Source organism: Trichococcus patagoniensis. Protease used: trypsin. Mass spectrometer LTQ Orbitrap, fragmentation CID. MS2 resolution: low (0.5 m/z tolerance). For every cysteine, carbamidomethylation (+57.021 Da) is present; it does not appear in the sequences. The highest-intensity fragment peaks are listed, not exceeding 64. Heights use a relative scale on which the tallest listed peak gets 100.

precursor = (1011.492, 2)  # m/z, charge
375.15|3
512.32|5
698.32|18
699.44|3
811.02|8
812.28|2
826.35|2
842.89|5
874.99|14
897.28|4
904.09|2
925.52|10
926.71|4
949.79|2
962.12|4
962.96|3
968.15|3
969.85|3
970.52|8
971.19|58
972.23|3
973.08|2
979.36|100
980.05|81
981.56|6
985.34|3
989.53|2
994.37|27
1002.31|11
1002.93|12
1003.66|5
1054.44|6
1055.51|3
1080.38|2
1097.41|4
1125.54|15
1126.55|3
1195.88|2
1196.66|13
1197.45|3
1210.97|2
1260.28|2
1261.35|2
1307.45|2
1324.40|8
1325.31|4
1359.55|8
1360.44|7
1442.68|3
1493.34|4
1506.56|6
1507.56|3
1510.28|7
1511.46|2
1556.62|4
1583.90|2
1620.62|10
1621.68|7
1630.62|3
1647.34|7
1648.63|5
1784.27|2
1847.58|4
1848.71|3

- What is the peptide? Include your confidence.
  1) CIKNM[+15.9949]YAAENIWHSIR - 0.99

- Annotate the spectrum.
  375.15	y3+
512.32	y4+
698.32	y5+
699.44	y5+ 13C
811.02	y13++
826.35	b6+
874.99	y14++
897.28	b7+
925.52	y7+
926.71	y7+ 13C
968.15	b8+
1002.31	p-H2O++
1054.44	y8+
1055.51	y8+ 13C
1080.38	b9-NH3+
1097.41	b9+
1125.54	y9+
1126.55	y9+ 13C
1196.66	y10+
1307.45	b11-NH3+
1324.40	b11+
1325.31	b11+ 13C
1359.55	y11+
1360.44	y11+ 13C
1506.56	y12+
1507.56	y12+ 13C
1620.62	y13+
1621.68	y13+ 13C
1630.62	b13-NH3+
1847.58	b15+
1848.71	b15+ 13C

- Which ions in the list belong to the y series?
  y3, y4, y5, y7, y8, y9, y10, y11, y12, y13 and y14.

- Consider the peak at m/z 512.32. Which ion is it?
  The peak at m/z 512.32 is y4+: the last 4 residues (HSIR), charge 1+.

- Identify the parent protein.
  Aldehyde-alcohol dehydrogenase (C8U37_1337, A0A2T5I843), residues 78 to 93.

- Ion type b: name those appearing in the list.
  b6, b7, b8, b9, b11 and b15.